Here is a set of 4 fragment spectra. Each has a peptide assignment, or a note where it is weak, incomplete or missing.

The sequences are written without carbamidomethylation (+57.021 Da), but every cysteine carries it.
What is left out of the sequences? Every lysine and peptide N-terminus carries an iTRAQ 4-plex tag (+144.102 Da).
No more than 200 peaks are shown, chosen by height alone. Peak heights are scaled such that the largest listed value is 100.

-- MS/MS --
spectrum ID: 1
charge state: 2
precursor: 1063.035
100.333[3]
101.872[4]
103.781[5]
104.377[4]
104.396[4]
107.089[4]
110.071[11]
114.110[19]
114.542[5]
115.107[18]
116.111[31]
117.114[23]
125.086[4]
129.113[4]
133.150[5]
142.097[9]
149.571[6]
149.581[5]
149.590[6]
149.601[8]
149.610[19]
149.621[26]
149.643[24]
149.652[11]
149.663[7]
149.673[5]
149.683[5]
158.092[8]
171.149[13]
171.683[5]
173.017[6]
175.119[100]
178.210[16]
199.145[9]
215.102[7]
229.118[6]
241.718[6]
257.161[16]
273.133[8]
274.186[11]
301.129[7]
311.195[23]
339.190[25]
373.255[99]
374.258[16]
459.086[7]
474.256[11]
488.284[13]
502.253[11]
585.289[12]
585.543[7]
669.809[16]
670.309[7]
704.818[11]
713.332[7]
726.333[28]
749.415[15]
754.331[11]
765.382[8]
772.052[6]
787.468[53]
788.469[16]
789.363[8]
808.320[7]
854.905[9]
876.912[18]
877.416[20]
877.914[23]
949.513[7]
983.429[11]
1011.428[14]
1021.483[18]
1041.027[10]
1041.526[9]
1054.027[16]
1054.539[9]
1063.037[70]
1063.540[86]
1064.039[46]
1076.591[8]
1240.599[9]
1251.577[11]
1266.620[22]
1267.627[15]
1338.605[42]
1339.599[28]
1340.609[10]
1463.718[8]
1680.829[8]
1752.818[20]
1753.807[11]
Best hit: GHYTEGAELVDSVLDVVR + a sodium ion in place of a proton (+21.982 Da) (site open)
Match probability: 90%
Matched peaks: {"110.07": "H immonium", "114.11": "reporter", "115.11": "reporter", "116.11": "reporter", "117.11": "reporter", "129.11": "R immonium", "158.09": "y1-NH3", "171.15": "int VV-CO", "175.12": "y1", "199.15": "int VV", "215.10": "int VD", "229.12": "int LD", "257.16": "y2-NH3", "273.13": "int HY-CO", "274.19": "y2", "301.13": "int HY", "311.20": "a2", "339.19": "b2", "373.26": "y3", "374.26": "y3 13C", "474.26": "a3", "488.28": "y4", "502.25": "b3", "585.29": "b4-H2O", "669.81": "b11++", "670.31": "b11++ 13C", "726.33": "a5", "754.33": "b5", "787.47": "y7", "788.47": "y7 13C", "876.91": "b15++", "877.42": "b15++ 13C", "877.91": "b15++ 13C2", "983.43": "a8", "1011.43": "b8", "1054.03": "p-H2O++", "1063.04": "p++", "1063.54": "p++ 13C", "1064.04": "p++ 13C2", "1338.61": "b11", "1339.60": "b11 13C", "1340.61": "b11 13C2", "1752.82": "b15", "1753.81": "b15 13C"}

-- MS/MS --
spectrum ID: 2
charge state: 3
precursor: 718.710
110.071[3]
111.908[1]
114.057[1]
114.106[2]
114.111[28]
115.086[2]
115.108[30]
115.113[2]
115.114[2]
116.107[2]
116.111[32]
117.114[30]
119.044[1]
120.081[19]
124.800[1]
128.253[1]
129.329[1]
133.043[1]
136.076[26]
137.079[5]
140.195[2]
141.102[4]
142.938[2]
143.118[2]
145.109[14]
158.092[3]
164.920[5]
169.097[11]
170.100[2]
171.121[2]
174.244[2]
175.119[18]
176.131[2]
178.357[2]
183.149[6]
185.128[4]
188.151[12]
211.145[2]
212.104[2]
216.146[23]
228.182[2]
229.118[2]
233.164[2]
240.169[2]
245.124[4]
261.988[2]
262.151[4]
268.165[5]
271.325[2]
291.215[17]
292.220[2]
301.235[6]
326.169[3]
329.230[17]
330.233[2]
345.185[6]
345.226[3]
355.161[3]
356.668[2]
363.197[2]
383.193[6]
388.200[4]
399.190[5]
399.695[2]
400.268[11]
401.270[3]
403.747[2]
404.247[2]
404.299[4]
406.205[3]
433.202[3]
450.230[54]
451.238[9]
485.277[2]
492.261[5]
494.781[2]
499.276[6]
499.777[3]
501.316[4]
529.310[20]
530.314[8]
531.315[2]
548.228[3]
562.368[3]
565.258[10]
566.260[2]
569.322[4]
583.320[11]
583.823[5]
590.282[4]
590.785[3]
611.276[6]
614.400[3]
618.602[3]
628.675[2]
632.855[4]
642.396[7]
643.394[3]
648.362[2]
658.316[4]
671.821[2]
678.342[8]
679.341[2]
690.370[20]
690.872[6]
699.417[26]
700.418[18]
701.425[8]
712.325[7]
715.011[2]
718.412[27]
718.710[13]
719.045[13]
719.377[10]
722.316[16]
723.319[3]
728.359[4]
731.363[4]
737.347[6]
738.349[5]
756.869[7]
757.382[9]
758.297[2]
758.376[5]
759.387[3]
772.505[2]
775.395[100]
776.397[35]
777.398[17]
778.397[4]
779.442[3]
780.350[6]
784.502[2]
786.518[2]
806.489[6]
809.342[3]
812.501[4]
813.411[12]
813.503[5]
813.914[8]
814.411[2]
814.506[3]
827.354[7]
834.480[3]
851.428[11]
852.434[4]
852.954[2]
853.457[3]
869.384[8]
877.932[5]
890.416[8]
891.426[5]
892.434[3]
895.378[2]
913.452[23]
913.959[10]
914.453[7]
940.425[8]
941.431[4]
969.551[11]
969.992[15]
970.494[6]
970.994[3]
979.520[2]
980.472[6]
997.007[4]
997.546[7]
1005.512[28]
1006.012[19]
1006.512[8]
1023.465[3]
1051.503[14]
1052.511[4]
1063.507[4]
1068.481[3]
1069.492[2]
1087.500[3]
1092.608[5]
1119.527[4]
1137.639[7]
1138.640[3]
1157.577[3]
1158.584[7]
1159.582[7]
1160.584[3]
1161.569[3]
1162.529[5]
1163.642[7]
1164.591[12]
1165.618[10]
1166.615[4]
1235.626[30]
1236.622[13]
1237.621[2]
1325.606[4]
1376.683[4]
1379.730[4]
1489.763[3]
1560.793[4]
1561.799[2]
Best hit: unknown

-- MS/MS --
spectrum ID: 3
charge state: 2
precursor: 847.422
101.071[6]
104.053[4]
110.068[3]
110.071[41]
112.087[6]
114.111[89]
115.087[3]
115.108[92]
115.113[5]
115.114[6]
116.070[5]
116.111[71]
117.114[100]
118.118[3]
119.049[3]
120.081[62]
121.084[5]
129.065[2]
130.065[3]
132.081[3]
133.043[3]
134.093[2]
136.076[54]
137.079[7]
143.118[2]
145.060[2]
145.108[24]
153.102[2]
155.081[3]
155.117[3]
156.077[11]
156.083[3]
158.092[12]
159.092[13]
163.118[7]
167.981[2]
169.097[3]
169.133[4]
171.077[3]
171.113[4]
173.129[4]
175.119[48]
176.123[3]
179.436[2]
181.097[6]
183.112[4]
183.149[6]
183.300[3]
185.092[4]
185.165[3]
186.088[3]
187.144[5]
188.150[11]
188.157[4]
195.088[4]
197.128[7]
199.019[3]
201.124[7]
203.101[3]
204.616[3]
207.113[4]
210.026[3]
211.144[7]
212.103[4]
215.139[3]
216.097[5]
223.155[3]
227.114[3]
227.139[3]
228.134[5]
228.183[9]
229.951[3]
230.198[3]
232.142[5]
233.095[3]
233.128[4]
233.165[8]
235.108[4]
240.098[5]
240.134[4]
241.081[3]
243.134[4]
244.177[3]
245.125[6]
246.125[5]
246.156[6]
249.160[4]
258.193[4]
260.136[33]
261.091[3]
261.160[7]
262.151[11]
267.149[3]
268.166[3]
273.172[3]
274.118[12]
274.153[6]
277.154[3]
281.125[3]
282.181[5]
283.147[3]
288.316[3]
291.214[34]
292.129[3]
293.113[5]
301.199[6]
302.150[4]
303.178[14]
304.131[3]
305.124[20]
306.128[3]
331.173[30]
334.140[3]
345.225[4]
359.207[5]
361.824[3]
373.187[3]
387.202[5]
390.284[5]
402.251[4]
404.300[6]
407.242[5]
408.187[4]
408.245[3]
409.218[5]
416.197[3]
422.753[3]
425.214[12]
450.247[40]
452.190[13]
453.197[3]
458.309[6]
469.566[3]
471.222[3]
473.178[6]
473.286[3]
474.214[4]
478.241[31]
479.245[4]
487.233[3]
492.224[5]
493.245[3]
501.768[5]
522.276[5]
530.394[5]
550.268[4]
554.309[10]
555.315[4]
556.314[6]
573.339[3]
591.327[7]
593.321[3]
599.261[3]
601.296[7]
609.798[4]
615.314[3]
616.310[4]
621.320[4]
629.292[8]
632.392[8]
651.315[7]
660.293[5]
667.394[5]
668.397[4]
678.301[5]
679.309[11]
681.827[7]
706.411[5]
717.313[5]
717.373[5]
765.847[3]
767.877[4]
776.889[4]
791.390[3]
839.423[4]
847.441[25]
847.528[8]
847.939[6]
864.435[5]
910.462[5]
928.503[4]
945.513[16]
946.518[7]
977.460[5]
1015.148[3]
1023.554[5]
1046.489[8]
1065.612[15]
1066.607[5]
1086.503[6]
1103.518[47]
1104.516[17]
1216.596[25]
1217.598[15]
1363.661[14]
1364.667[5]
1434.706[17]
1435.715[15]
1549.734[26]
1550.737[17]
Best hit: DAFLGS[Dehydrated]FLYEYSR
Match probability: 85%
Mods: dehydration on S6
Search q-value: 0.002
Order taken from the database: Y9-E10
Matched peaks: {"112.09": "R-NH3 immonium", "114.11": "reporter", "115.11": "reporter", "115.11": "reporter", "115.11": "reporter", "116.11": "reporter", "117.11": "reporter", "118.12": "reporter 13C", "120.08": "F immonium", "121.08": "F immonium 13C", "136.08": "Y immonium", "137.08": "Y immonium 13C", "143.12": "int LG-CO", "145.11": "cleaved tag", "158.09": "y1-NH3", "171.11": "int LG", "175.12": "y1", "176.12": "y1 13C", "232.14": "a1", "233.17": "int FL-CO", "240.13": "int LGS[Dehydrated]", "245.13": "y2-NH3", "249.16": "int LY-CO", "260.14": "b1", "261.16": "int FL", "262.15": "y2", "274.12": "int GS[Dehydrated]F", "277.15": "int LY", "293.11": "int YE", "303.18": "a2", "331.17": "b2", "387.20": "int FLGS[Dehydrated]", "408.19": "y3-NH3", "425.21": "y3", "450.25": "a3", "478.24": "b3", "479.25": "b3 13C", "493.25": "int S[Dehydrated]FLY", "591.33": "b4", "717.31": "y5", "717.37": "b6", "864.44": "b7", "977.46": "y7", "1046.49": "y8", "1103.52": "y9", "1104.52": "y9 13C", "1216.60": "y10", "1217.60": "y10 13C", "1363.66": "y11", "1364.67": "y11 13C", "1434.71": "y12", "1435.72": "y12 13C"}

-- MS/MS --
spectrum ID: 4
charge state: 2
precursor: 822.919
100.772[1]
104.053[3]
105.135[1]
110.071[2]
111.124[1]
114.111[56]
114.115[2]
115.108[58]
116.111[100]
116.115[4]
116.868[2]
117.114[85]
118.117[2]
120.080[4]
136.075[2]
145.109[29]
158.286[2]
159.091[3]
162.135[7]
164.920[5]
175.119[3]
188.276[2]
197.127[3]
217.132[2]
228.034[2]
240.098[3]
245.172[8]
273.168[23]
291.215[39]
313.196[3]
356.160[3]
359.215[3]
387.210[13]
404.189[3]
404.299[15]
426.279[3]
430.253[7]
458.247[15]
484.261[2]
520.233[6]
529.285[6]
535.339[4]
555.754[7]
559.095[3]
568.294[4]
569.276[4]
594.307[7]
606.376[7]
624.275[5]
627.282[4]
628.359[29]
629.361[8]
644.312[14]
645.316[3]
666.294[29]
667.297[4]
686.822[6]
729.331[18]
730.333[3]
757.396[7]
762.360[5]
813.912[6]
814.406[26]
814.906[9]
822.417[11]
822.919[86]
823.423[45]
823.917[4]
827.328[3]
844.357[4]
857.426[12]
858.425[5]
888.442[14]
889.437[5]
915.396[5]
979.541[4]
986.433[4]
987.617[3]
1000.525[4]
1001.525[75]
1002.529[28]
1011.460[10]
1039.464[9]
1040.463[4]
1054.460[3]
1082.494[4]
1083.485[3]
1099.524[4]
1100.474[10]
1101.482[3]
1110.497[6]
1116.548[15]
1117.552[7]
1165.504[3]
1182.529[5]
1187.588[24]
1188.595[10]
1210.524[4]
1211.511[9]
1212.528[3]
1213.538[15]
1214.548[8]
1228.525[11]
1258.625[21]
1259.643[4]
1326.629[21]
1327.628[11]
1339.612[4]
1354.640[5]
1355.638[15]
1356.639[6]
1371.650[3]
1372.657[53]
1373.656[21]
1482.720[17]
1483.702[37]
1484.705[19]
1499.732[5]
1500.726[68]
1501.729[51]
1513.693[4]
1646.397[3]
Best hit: QNAADIMEAMLK with a sodium ion in place of a proton (+21.982 Da) (unlocalised)
Match probability: 90%
Matched peaks: {"104.05": "M immonium", "114.11": "reporter", "114.12": "reporter", "115.11": "reporter", "116.11": "reporter", "116.12": "reporter", "117.11": "reporter", "118.12": "reporter 13C", "145.11": "cleaved tag", "245.17": "a1", "273.17": "b1", "291.22": "y1", "359.22": "a2", "387.21": "b2", "404.30": "y2", "430.25": "a3", "458.25": "b3", "529.29": "b4", "535.34": "y3", "606.38": "y4", "627.28": "b5-NH3", "644.31": "b5", "645.32": "b5 13C", "757.40": "b6", "813.91": "p-H2O++", "814.41": "p-NH3++", "814.91": "p-NH3++ 13C", "822.92": "p++", "823.42": "p++ 13C", "888.44": "b7", "1001.53": "y7", "1002.53": "y7 13C", "1011.46": "a8", "1039.46": "b8", "1040.46": "b8 13C", "1099.52": "y8-NH3", "1110.50": "b9", "1116.55": "y8", "1117.55": "y8 13C", "1187.59": "y9", "1188.60": "y9 13C", "1258.63": "y10", "1355.64": "y11-NH3", "1356.64": "y11-NH3 13C", "1372.66": "y11", "1373.66": "y11 13C"}

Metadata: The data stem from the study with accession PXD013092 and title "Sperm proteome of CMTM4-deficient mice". The analysed material came from Mus musculus. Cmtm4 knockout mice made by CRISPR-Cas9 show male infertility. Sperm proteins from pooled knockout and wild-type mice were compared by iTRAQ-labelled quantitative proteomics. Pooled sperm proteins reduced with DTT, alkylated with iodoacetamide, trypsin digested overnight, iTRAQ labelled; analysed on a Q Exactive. Experimental condition: material: sperm; itraq mix: Cmtm4 knockout and wild type. Cleavage enzyme: trypsin. The measurements were made on Q Exactive.